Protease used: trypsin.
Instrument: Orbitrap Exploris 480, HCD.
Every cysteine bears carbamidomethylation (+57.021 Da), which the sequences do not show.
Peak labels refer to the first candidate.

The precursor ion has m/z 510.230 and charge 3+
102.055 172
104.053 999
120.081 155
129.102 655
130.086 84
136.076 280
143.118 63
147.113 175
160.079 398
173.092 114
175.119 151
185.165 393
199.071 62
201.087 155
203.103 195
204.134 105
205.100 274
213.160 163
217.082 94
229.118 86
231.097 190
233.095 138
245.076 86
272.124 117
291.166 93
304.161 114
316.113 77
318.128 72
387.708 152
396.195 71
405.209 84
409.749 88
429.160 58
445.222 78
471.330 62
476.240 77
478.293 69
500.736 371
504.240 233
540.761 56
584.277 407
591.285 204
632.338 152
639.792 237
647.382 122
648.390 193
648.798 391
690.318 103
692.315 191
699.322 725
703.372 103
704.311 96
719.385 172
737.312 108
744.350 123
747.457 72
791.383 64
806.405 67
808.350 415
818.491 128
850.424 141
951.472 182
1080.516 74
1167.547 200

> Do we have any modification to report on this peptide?
The answer is no.

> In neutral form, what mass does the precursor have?
1527.668 Da, calculated as (m/z − 1.00728) × 3.

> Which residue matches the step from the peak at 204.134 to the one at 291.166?
The gap is 87.032, which matches serine (S), residue mass 87.032.

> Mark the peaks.
147.113 is y(1) +K | 204.134 is y(2) +G | 291.166 is y(3) +S | 405.209 is y(4) +N | 591.285 is y(5) +W | 719.385 is y(6) +K | 850.424 is y(7) +M | 951.472 is y(8) +T | 476.240 is y(8)(2+) | 1080.516 is y(9) +E | 540.761 is y(9)(2+) | 1167.547 is y(10) +S | 584.277 is y(10)(2+) | 648.798 is y(11)(2+) +E | 699.322 is y(12)(2+) +T | 233.095 is b(2) +MT | 129.102 is y(1)-H2O | 130.086 is y(1)-NH3 | 639.792 is y(11)-H2O(2+) | 690.318 is y(12)-H2O(2+) | 205.100 is a(2) | 199.071 is int. ES-H2O | 203.103 is int. TE-CO | 217.082 is int. ES | 231.097 is int. TE | 318.128 is int. TES | 102.055 is immonium E | 104.053 is immonium M

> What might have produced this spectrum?
MTESETMKWNSGK (confidence 99%)

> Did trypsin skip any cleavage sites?
The count is 1, after K8.

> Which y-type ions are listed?
y1, y2, y3, y4, y5, y6, y7, y8, y9, y10, y11 and y12.

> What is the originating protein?
DUF3836 domain-containing protein (DWW10_16715, A0A412Y1T1, Bacteroides intestinalis), residues 71 to 83; number of other genes with the same peptide: 2.

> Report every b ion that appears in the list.
b2.